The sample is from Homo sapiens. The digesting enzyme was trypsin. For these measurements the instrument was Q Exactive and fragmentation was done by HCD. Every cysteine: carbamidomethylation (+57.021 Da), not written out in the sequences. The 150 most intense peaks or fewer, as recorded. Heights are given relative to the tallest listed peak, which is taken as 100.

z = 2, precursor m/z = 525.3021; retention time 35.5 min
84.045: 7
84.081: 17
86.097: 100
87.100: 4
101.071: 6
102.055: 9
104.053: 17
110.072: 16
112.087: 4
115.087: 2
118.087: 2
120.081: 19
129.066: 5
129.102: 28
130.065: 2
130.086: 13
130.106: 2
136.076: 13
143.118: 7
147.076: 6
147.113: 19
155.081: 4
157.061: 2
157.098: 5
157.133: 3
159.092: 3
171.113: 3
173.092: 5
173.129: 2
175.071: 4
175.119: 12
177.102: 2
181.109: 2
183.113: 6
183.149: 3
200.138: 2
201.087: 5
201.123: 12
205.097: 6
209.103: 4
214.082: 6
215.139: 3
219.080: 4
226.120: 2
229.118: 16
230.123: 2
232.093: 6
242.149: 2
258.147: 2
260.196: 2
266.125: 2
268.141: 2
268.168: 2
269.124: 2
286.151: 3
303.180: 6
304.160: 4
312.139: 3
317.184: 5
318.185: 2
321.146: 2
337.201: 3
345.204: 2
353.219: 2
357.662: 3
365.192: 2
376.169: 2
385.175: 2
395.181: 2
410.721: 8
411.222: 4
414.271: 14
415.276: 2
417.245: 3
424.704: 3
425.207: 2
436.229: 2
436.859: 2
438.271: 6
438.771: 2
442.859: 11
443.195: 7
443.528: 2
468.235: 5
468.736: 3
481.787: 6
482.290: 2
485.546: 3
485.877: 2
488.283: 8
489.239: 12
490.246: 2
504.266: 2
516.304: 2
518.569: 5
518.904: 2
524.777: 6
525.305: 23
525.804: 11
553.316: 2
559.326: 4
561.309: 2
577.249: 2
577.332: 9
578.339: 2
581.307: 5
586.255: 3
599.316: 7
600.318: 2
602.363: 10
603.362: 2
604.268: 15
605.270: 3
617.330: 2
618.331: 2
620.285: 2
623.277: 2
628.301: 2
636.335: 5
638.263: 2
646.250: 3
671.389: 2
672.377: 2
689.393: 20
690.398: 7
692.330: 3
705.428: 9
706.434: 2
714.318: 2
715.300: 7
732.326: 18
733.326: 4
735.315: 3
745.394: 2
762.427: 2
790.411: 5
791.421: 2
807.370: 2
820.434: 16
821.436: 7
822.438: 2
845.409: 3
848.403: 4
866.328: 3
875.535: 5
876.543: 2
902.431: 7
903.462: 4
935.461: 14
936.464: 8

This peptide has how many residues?
Number of residues: 10.

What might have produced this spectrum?
- SSGLKYPGIK (99%)

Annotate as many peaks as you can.
imm(K-NH3) = 84.081 | imm(L/I) = 86.097 | imm(L/I) 13C = 87.100 | y1-H2O+ = 129.102 | y1-NH3+ = 130.086 | y1-H2O+ 13C = 130.106 | imm(Y) = 136.076 | a2+ = 147.076 | y1+ = 147.113 | b2-H2O+ = 157.061 | b2+ = 175.071 | b3-H2O+ = 214.082 | b3+ = 232.093 | internal-SGL = 258.147 | y2+ = 260.196 | internal-PGI = 268.168 | y6++ = 353.219 | y4+ = 414.271 | y4+ 13C = 415.276 | y8++ = 438.271 | y8++ 13C = 438.771 | y9++ = 481.787 | y9++ 13C = 482.290 | parent++ = 525.305 | parent++ 13C = 525.804 | y5+ = 577.332 | y5+ 13C = 578.339 | b6+ = 636.335 | y6+ = 705.428 | y6+ 13C = 706.434 | b8+ = 790.411 | b8+ 13C = 791.421 | y8+ = 875.535 | y8+ 13C = 876.543

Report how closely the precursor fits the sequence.
Expected m/z 525.3031; deviation -1.9 ppm.